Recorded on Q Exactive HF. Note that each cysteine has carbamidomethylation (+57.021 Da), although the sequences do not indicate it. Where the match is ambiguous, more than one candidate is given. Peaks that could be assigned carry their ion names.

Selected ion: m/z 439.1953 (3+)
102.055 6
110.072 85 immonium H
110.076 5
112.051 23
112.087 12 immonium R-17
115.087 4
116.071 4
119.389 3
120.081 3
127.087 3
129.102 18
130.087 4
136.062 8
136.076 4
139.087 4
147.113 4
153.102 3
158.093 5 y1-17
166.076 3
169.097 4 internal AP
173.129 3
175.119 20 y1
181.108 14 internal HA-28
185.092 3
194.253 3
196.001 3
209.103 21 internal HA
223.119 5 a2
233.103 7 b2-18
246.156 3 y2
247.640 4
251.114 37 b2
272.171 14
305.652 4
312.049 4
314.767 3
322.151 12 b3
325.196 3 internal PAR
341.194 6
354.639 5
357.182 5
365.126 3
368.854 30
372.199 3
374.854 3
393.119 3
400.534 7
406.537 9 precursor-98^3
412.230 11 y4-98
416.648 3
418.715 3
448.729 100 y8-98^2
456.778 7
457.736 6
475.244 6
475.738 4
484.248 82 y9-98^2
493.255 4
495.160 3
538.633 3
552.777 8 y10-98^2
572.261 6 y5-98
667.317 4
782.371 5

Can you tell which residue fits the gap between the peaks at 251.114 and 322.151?
The match is alanine (A): gap 71.037, residue mass 71.037.

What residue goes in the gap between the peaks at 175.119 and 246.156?
The two peaks differ by 71.037; this matches alanine (A), residue mass 71.037.

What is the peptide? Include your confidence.
- [Acetyl]-AHAPARCPS[Phospho]AR - very high, 99%

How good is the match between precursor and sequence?
Using the theoretical m/z of 439.1957, one obtains an error of -0.9 ppm.